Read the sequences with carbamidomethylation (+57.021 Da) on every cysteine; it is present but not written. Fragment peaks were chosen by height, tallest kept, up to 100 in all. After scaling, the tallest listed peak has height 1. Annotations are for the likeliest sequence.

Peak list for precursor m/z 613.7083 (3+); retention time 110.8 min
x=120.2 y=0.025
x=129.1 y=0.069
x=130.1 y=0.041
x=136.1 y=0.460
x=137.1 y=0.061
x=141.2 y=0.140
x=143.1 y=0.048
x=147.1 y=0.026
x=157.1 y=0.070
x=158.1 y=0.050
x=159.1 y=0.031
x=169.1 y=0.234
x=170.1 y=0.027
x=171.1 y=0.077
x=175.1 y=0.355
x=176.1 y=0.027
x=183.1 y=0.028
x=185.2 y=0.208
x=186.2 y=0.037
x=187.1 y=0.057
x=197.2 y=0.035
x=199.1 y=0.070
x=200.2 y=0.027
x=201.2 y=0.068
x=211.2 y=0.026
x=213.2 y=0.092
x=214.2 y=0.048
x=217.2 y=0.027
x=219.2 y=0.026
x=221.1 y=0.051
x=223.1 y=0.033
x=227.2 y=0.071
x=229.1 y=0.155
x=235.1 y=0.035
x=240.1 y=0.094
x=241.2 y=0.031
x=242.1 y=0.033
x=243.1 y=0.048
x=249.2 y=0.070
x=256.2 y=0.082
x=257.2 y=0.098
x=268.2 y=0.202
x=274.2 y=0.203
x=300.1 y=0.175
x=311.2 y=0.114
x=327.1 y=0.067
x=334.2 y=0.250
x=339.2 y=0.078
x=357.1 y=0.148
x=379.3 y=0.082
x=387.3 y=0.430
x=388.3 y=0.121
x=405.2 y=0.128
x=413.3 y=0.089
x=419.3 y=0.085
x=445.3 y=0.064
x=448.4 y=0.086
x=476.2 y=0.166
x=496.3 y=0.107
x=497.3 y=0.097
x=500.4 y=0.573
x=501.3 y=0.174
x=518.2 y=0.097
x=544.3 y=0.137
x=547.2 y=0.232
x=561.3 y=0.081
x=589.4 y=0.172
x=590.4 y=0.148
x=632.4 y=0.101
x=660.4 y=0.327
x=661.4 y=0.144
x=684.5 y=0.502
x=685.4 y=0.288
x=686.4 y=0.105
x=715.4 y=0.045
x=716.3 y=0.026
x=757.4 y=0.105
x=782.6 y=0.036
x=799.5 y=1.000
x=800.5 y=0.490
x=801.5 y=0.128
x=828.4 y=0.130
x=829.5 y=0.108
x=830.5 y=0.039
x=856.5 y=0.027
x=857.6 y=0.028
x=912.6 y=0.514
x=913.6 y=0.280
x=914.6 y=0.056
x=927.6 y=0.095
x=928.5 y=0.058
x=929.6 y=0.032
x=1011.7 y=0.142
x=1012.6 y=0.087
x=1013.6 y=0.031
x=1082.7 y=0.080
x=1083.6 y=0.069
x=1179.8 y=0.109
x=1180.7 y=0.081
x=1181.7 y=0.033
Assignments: 799.5 is y7 | 500.4 is y4 | 912.6 is y8 | 684.5 is y6 | 800.5 is y7 13C | 136.1 is immonium Y | 387.3 is y3 | 175.1 is y1 | 660.4 is b7 | 685.4 is y6 13C | 913.6 is y8 13C | 334.2 is b3 | 274.2 is y2 | 501.3 is y4 13C | 589.4 is b6 | 1011.7 is y9 | 828.4 is b9 | 388.3 is y3 13C | 1179.8 is y11 | 757.4 is b8 | 632.4 is a7 | 257.2 is y2-17 | 518.2 is b5 | 927.6 is b10 | 1012.6 is y9 13C | 419.3 is a4 | 256.2 is y2-18 | 561.3 is a6 | 1180.7 is y11 13C | 1082.7 is y10 | 171.1 is b2 | 157.1 is y1-18 | 1083.6 is y10 13C | 928.5 is b10 13C | 143.1 is a2
Sequence: LGYLAAAPAVIDALLLVR
Match confidence: secure
Elemental formula: C87H147N21O22
Intensity explained: 61%
Backbone bonds with an ion: 14 of 17
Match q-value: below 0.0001
Protein: Histidinol-phosphate aminotransferase (hisC, A0QX82)
Position in protein: 240-257
Organism: Mycolicibacterium smegmatis
Precursor neutral mass: 1838.103 Da

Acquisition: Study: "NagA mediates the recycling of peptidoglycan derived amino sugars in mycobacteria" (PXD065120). Sample organism: Mycolicibacterium smegmatis. Sample conditions: material: whole cells; medium: Middlebrook 7H9; time: mid-exponential phase (OD600 0.8); genotype: wild type. Enzyme: trypsin. MS used: Orbitrap Fusion. Fragment masses are of low resolution, good to about 0.5 m/z.